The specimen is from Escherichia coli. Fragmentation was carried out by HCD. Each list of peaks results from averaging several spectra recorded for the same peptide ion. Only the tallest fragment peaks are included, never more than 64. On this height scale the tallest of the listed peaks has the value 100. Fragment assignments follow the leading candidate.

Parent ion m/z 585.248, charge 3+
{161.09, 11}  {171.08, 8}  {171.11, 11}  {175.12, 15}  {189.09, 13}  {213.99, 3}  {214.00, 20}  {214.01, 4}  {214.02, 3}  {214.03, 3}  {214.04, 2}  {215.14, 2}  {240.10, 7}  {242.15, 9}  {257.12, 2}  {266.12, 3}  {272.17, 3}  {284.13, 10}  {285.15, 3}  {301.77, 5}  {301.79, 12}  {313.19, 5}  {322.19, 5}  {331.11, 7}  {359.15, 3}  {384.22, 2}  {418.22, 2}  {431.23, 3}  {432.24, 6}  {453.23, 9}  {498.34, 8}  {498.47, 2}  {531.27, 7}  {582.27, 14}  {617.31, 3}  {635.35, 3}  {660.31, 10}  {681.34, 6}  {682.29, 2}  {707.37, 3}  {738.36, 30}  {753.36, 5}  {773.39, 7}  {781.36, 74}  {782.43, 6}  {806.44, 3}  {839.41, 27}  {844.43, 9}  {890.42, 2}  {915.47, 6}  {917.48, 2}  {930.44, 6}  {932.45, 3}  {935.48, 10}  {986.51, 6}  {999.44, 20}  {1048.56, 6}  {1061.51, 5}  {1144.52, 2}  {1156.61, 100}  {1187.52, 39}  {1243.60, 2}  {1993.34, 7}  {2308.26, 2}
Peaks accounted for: 175.12 y1, 322.19 y2, 453.23 y3, 582.27 y4, 681.34 y5, 738.36 y6, 839.41 y7, 999.44 y8, 1187.52 y10
First choice: ET[+79.9663]QKSTC[+57.0215]TGVEMFR [45%]; ETQKS[+79.9663]TC[+57.0215]TGVEMFR [30%]; ETQKST[+79.9663]C[+57.0215]TGVEMFR [20%]